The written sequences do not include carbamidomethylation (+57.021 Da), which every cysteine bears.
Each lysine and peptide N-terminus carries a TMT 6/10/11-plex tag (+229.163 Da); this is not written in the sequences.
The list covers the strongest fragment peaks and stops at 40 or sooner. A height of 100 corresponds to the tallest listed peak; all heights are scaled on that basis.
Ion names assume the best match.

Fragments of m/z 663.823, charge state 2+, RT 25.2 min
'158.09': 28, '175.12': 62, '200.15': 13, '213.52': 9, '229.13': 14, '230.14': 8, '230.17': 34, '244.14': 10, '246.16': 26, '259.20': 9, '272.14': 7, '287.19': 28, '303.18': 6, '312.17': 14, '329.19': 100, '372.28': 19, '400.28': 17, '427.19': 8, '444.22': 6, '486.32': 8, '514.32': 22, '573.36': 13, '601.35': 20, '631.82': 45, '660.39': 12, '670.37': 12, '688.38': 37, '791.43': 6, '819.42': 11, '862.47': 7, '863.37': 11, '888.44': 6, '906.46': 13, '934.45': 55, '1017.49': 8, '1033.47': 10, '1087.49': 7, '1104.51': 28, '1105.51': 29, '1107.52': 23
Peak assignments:
  175.12 y_1 +R
  246.16 y_2 +A
  287.19 b_1 +G
  400.28 b_2 +L
  514.32 b_3 +N
  601.35 b_4 +S
  688.38 b_5 +S
  819.42 b_6 +M
  934.45 b_7 +D
  158.09 y_1-NH3
  229.13 y_2-NH3
  329.19 y_3-CH4SO
  444.22 y_4-CH4SO
  863.37 y_8-CH4SO
  670.37 b_5-H2O
  1017.49 b_8-CH4SO
  259.20 a_1
  372.28 a_2
  486.32 a_3
  573.36 a_4
  660.39 a_5
  791.43 a_6
  906.46 a_7
  631.82 prec-CH4SO++
  230.17 intact tag
Potential peptides:
* GLNSSMDM[Oxidation]AR 99%
Modified residues: oxidation on M8 | Formula: C49[13C]4H92N15[15N]O19S2 | Calculated mass: 1325.6271 Da | Source protein: Ras/Rap GTPase-activating protein SynGAP (Syngap1, F6SEU4) | Location: 776-785 | Species: Mus musculus | Neutral mass: 1325.631 Da | Order not fixed by the main ion series: none

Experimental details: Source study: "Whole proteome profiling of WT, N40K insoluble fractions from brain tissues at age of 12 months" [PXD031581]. Derived from Mus musculus. Experimental condition: run type: fraction series; material: hippocampus; time: 12 months of age; extract: RIPA-insoluble fraction (8 M urea, 2% SDS); tmt mix: wild type and N40K transgenic; fraction: 36. Enzymatic digestion was performed using trypsin. Acquired on Q Exactive HF with HCD.